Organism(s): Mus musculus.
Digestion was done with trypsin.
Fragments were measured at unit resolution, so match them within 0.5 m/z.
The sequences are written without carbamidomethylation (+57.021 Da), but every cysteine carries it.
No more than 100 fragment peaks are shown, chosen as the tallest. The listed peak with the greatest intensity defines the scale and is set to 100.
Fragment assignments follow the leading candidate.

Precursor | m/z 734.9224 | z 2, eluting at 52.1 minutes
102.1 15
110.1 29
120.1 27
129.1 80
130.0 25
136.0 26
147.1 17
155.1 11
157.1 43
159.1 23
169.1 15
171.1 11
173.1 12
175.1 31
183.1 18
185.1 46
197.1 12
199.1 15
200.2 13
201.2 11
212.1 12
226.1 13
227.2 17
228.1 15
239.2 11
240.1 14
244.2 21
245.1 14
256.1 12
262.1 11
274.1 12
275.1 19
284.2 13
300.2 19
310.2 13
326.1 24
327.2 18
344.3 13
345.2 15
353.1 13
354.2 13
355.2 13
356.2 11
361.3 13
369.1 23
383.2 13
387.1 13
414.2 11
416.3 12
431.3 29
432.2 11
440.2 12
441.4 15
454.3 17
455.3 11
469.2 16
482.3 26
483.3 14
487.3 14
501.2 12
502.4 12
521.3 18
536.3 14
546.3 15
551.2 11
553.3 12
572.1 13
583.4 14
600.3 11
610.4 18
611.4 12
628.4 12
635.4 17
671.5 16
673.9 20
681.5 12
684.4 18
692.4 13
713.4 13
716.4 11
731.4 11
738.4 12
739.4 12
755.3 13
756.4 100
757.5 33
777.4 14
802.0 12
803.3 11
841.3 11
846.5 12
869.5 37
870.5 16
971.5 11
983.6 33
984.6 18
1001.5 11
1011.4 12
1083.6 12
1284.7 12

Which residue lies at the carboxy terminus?
Lysine (K).

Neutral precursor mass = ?
Result 1467.830 Da; calc: (m/z − 1.00728) × 2.

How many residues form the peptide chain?
14 residues long.

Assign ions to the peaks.
756.4 y7 | 129.1 y1-H2O | 185.1 b2 | 157.1 a2 | 869.5 y8 | 983.6 y9 | 757.5 y7 M+1 | 431.3 y4 | 369.1 b4-H2O | 275.1 y2 | 300.2 b3 | 984.6 y9 M+1 | 147.1 y1 | 870.5 y8 M+1 | 546.3 y5 | 713.4 b7 | 387.1 b4 | 1284.7 y12 | 738.4 y7-H2O | 600.3 b6 | 432.2 y4 M+1

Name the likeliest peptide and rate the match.
IADSVNLPLDGVKK, almost certain

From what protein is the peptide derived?
Zinc finger E-box-binding homeobox 1 (Zeb1, Q64318), residues 592 to 605.

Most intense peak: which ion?
m/z 756.4 is labelled y7, which refers to the last 7 residues (PLDGVKK), charge 1+.

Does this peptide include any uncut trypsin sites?
1 altogether: after K13.

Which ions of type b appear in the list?
b2, b3, b4, b6 and b7.